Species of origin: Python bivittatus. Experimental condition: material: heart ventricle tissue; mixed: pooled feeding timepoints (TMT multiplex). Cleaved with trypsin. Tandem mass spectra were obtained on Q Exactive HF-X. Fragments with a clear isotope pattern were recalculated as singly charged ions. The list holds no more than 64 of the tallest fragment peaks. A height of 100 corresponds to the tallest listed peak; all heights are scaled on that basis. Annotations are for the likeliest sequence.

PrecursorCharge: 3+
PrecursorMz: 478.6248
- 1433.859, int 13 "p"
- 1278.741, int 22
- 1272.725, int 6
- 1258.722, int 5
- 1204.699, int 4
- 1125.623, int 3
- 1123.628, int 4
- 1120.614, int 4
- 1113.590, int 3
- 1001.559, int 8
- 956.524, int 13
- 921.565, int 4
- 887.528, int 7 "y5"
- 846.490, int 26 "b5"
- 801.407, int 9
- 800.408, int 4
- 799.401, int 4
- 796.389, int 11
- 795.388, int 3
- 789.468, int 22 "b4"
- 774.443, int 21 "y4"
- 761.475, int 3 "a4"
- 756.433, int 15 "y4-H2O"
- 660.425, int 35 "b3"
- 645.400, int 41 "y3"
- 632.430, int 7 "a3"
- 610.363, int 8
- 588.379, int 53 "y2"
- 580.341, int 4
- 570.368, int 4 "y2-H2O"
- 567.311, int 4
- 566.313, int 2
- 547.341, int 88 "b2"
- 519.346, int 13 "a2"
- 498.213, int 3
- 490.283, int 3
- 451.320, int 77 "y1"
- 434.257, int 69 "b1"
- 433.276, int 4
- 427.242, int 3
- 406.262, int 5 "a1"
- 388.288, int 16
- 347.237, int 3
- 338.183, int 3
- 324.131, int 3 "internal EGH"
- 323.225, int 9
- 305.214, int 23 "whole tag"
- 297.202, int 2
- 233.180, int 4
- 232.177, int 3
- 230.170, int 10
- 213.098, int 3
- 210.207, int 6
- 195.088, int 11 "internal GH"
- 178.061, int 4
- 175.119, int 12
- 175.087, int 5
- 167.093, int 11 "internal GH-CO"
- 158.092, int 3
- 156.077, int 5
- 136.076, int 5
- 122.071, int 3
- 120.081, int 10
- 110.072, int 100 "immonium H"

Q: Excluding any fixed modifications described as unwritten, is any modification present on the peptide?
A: Yes, as follows: a TMTpro tag on the N-terminus and a TMTpro tag on K7.

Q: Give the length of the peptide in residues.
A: 7 amino acid residues.

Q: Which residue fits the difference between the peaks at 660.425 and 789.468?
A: The spacing comes out at 129.043. That corresponds to glutamate (E), residue mass 129.043.

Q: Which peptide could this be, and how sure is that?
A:
* (+304.21)-EIIEGHK(+304.21) (prob. 0.99)

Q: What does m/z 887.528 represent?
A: m/z 887.528, ion y5, the last 5 residues (IEGHK), charge 1+.

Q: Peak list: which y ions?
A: y1, y2, y3, y4 and y5.